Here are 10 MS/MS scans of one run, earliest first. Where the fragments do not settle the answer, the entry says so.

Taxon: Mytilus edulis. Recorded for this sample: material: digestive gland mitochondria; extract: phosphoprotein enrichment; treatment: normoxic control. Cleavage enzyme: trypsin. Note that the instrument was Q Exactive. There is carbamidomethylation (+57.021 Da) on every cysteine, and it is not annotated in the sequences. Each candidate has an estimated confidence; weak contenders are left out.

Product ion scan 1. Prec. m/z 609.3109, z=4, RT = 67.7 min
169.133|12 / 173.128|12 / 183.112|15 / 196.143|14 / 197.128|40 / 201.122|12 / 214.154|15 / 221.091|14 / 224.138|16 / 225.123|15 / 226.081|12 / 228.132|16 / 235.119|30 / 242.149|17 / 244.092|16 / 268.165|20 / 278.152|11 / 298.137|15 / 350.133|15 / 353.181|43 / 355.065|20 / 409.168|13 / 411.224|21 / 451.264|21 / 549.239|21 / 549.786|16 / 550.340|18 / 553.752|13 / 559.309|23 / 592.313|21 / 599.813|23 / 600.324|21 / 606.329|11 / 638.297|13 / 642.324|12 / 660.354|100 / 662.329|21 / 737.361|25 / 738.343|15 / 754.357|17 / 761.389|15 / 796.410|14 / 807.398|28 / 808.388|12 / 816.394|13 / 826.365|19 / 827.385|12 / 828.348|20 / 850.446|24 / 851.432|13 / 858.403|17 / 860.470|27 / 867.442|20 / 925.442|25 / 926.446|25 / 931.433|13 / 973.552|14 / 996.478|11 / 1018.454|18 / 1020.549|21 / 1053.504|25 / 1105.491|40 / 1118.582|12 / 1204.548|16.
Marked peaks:
b3-NH3 353.181
y10 1105.491
y16-H2O++ 807.398
y5 592.313
int. PHEGGA 549.239
b4-H2O 451.264
y9 1018.454
b5-H2O 550.340
b2 242.149
b11-H2O++ 549.786
y11 1204.548
int. EGG 244.092
b2-H2O 224.138
b2-NH3 225.123
a2 214.154
y8 931.433
y7 816.394
int. EGG-H2O 226.081
y2 278.152
b12-H2O++ 606.329
Possible sequences: {"QLQVVPHEGGALVSSDSHSNLMK via the M+1 peak": "90%"}

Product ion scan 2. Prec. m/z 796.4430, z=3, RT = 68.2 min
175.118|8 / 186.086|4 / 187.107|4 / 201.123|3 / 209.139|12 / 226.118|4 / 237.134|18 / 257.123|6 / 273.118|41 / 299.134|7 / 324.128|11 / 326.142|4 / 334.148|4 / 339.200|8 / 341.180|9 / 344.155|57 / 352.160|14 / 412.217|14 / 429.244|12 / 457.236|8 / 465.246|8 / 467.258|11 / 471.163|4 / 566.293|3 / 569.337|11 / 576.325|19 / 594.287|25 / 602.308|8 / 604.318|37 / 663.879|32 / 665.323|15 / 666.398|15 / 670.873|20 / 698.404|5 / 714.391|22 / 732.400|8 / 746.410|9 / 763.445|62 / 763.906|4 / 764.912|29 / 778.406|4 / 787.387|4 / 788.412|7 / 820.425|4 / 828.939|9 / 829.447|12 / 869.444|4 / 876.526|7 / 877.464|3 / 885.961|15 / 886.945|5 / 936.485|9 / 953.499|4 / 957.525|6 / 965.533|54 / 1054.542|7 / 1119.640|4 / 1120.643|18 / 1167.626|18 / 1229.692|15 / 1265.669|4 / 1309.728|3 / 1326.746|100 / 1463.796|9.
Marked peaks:
y13 1326.746
y7 763.445
b4 344.155
y18++ 965.533
b3 273.118
int. PLQQH 604.318
y13++ 663.879
y6 666.398
y12 1229.692
a5 429.244
y5 569.337
int. PLQQ 467.258
y7-NH3 746.410
y14 1463.796
int. PLQ 339.200
b5 457.236
y1 175.118
y14++ 732.400
y8 876.526
int. QQ 257.123
int. GQ 186.086
b4-H2O 326.142
int. PAG 226.118
b8-NH3 778.406
int. VT 201.123
y13-NH3 1309.728
Possible sequences: {"SGQAIPLQQHPPAGQLPPPPVTR via the M+1 peak": "99%"}

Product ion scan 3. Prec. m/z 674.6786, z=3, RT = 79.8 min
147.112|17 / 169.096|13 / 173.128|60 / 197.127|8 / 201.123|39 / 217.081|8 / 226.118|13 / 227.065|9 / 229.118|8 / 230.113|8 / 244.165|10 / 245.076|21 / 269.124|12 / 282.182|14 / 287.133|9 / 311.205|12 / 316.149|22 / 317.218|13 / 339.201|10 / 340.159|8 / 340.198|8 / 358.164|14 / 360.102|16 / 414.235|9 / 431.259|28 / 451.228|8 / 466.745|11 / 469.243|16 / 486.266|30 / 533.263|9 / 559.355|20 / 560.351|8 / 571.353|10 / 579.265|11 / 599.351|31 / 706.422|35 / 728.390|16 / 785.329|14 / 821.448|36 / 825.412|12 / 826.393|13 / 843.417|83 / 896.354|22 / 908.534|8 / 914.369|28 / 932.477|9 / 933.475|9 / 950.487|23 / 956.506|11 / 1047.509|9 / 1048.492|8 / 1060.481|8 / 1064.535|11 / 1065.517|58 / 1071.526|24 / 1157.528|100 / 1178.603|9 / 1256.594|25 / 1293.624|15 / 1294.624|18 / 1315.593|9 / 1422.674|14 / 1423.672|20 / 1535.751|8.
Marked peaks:
b8 843.417
y9 1065.517
int. DI-CO 201.123
y7 821.448
y6 706.422
b6 599.351
b5 486.266
y4 431.259
b10 1071.526
y8 950.487
int. ED 245.076
y5 559.355
y12 isotope 1423.672
y11 isotope 1294.624
y1 147.112
b7 728.390
b5-NH3 469.243
int. DED 360.102
y11 1293.624
y12 1422.674
b8-NH3 826.393
y3 317.218
b8-H2O 825.412
int. GTQ-H2O 269.124
b9 956.506
y8-H2O++ 466.745
a6 571.353
y9-H2O 1047.509
b12 1315.593
int. ED-H2O 227.065
y4-NH3 414.235
y8-H2O isotope 933.475
int. GTQ 287.133
y9++ 533.263
y10 1178.603
y8-H2O 932.477
int. DI 229.118
int. TQ 230.113
int. ED-CO 217.081
b4-H2O 340.198
y9-NH3 1048.492
y13 1535.751
Possible sequences: {"KAGTQIEDIDEDFKNGLK via the M+1 peak": "99%"}

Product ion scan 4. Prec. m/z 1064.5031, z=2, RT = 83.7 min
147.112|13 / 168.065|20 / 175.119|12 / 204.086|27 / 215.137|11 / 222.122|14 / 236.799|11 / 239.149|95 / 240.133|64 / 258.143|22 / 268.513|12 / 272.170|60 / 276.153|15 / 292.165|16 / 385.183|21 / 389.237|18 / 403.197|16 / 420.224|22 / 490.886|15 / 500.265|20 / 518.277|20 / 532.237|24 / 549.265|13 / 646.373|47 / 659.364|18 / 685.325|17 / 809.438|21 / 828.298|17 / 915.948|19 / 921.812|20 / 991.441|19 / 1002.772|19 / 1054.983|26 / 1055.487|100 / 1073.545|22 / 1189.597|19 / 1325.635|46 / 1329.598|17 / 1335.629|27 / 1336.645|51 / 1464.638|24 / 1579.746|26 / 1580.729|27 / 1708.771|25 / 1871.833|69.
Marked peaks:
parent-NH3++ 1055.487
b2-H2O 239.149
b2-NH3 240.133
y5 646.373
y10 1335.629
parent-H2O++ 1054.983
b4-NH3 532.237
b3 420.224
y2-H2O 258.143
y8 1073.545
y6 809.438
y4 518.277
y4-H2O 500.265
y15-NH3++ 991.441
y3 389.237
b3-NH3 403.197
int. KY 292.165
y2 276.153
y1 147.112
b4 549.265
Possible sequences: {"QKYENEFDTYYKELEK via the M+1 peak": "65%", "QKYEN[+0.9840]EFDTYYKELEK": "35%"}

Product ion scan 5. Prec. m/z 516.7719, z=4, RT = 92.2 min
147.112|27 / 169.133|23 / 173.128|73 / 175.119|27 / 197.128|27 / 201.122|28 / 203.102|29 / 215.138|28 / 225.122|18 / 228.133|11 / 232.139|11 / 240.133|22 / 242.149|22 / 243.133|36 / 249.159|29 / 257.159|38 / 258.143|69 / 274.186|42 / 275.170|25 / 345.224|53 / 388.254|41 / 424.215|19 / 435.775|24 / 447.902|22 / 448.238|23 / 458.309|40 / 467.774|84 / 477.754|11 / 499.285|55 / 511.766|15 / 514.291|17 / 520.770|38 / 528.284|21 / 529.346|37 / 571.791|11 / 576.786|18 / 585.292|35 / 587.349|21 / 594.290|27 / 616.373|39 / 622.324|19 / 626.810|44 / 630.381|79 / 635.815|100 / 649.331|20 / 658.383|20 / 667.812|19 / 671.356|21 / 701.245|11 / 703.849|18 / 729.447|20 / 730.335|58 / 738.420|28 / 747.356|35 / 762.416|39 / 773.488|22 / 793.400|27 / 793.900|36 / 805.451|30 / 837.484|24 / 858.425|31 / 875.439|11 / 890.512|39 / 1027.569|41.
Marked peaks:
a2 173.128
y8 1027.569
y6 762.416
y7 890.512
y13++ isotope 793.900
b2 201.122
y1 175.119
y13++ 793.400
y5 649.331
y8++ 514.291
parent-H2O++++ 511.766
Possible sequences: {"SILYDENSIHKIEMITR via the M+2 peak": "90%"}

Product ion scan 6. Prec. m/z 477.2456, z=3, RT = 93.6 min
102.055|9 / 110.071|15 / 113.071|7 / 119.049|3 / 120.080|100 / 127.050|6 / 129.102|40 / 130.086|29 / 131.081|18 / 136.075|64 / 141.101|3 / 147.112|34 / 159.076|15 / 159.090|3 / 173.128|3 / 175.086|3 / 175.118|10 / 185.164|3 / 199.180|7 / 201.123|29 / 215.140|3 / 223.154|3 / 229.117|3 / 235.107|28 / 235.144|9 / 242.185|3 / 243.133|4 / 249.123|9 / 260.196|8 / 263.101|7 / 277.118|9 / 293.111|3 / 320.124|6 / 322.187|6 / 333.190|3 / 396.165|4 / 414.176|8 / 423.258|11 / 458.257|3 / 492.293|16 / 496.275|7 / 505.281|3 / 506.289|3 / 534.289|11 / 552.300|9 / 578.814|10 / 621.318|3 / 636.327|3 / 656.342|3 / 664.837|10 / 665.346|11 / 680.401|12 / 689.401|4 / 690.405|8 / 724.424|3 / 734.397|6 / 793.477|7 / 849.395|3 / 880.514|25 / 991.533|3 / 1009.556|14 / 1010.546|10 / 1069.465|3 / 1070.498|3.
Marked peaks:
imm F 120.080
imm Y 136.075
y1-H2O 129.102
y1 147.112
int. SL 201.123
y1-NH3 130.086
int. DF-CO 235.107
y7 880.514
a2 131.081
b2 159.076
y8 1009.556
y5 680.401
y4-H2O 534.289
y3 423.258
y9++ 578.814
y11++ 664.837
y4 552.300
int. FE 277.118
int. FE-CO 249.123
imm E 102.055
y2 260.196
y6 793.477
int. DF 263.101
y8-H2O++ 496.275
int. GDF 320.124
y2-H2O 242.185
int. ESLK 458.257
y10++ 636.327
int. SL-CO 173.128
y8++ 505.281
y8-H2O 991.533
int. EY 293.111
Possible sequences: {"TGDFESLKEYLK": "75%"}

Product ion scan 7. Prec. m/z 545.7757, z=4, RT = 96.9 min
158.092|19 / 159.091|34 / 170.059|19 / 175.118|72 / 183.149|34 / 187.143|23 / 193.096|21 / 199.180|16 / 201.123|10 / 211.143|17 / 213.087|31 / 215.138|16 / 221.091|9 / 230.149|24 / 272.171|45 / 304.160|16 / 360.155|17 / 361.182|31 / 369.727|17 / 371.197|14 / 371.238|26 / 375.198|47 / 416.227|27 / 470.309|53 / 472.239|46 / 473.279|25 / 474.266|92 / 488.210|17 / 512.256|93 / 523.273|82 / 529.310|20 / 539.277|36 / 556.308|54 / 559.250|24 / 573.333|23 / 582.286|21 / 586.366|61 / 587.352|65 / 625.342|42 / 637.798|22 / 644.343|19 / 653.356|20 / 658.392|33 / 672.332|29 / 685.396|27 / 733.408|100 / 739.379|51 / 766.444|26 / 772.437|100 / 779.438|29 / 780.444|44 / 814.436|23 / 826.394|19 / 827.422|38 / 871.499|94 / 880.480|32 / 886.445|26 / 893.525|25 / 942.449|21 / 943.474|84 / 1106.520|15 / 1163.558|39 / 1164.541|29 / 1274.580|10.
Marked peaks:
y4 512.256
y8 943.474
y1 175.118
y6 739.379
y3 375.198
y8++ 472.239
y5 625.342
y10 1163.558
imm W 159.091
int. TKW 416.227
y7 886.445
a2 187.143
y11-NH3++ 637.798
y10++ 582.286
b4 529.310
y1-NH3 158.092
int. PDFQ 488.210
int. PDF 360.155
b2 215.138
y2 304.160
y9 1106.520
b6++ 371.197
y11-NH3 1274.580
Possible sequences: {"ITKWPDFQGYGFNLHAER via the M+1 peak": "99%"}

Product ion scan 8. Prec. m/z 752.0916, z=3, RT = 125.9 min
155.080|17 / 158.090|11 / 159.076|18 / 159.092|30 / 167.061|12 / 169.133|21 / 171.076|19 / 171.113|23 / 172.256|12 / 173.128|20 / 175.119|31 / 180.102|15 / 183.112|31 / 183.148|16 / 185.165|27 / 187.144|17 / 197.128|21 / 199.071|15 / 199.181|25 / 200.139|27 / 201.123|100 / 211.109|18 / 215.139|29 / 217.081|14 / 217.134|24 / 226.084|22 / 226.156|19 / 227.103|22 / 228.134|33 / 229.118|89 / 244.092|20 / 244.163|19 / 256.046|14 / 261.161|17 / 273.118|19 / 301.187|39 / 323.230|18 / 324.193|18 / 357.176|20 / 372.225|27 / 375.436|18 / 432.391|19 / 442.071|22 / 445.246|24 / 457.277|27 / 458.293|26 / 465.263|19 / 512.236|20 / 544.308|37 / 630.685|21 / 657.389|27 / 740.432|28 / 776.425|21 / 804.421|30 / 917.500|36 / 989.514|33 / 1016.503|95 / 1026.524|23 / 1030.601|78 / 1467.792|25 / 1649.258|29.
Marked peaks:
a2 201.123
b2 229.118
y10 1030.601
y3 301.187
y6 544.308
y9 917.500
int. GAV 228.134
y8 804.421
y8-CH4SO 740.432
y7 657.389
y5 457.277
int. SGGA 273.118
y2-H2O 226.156
y2 244.163
b2-H2O 211.109
b3-H2O 324.193
Possible sequences: {"EVILSGGAVNSPVLLM[+15.9949]LSGVGPK via the M+1 peak": "90%"}

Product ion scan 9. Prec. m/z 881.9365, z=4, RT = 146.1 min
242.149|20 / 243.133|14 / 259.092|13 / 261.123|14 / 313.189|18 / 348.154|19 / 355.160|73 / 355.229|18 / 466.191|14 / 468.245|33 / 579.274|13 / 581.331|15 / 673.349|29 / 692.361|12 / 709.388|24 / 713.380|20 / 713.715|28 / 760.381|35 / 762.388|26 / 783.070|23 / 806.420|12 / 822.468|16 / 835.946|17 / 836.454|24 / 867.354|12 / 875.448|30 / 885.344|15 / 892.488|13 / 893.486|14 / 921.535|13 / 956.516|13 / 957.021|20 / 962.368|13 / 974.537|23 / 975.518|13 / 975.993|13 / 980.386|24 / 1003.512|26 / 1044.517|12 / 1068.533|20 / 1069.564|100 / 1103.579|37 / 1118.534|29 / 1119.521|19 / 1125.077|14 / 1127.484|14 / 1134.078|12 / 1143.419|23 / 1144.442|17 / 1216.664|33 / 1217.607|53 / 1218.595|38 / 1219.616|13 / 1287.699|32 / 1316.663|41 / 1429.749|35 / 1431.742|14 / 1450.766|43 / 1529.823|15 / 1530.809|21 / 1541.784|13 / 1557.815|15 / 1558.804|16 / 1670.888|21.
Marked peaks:
y20++ 1069.564
int. PEQ 355.160
y12 1217.607
y13 1316.663
y8 760.381
y14 1429.749
int. PEQI 468.245
y7 673.349
y11 1118.534
y20+++ isotope 713.715
y10 1003.512
b9 980.386
int. PEQILQ 709.388
y16++ isotope 836.454
y16 1670.888
y18++ isotope 957.021
y20+++ 713.380
int. PYS 348.154
y16++ 835.946
y15 1557.815
int. PEQIL 581.331
y21-H2O++ 1125.077
y17++ 892.488
b2 259.092
y18++ 956.516
b9-H2O 962.368
y21++ 1134.078
Possible sequences: {"EEPYSSETGYLEPEQILQLVVDKDSPTAGEAK via the M+2 peak": "90%"}

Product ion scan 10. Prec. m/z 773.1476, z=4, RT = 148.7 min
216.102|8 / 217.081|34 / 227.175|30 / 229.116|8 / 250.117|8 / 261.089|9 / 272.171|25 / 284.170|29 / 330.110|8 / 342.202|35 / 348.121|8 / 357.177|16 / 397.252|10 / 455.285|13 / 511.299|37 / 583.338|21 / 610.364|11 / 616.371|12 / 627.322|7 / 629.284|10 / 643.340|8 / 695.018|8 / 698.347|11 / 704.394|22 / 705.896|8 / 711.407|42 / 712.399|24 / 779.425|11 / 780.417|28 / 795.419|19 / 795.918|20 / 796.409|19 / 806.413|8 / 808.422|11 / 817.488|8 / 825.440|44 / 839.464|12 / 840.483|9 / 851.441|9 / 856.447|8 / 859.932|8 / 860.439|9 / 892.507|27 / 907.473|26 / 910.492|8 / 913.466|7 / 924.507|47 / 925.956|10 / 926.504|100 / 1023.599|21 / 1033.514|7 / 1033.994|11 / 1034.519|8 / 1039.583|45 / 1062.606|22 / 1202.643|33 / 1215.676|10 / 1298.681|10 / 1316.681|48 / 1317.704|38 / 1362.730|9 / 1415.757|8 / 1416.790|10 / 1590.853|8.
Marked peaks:
y8 926.504
y11 1316.681
b8 924.507
y9 1039.583
b7 825.440
b6 711.407
y4 511.299
b3 342.202
int. SE 217.081
y10 1202.643
b2 227.175
y2 284.170
b8-NH3 907.473
b5 583.338
b9 1023.599
y14++ isotope 795.918
y14++ 795.419
int. DLQ 357.177
b4 455.285
y7 839.464
b7-NH3 808.422
y5 610.364
y11-H2O 1298.681
y3 397.252
y15++ isotope 860.439
int. EM 261.089
y15-NH3++ 851.441
int. SEM-H2O 330.110
y12 1415.757
int. LD 229.116
int. SEM 348.121
y15++ 859.932
y18++ 1033.514
Possible sequences: {"LLDLQQNVVSEMESSVNYLSQTVNIHK via the M+1 peak": "99%"}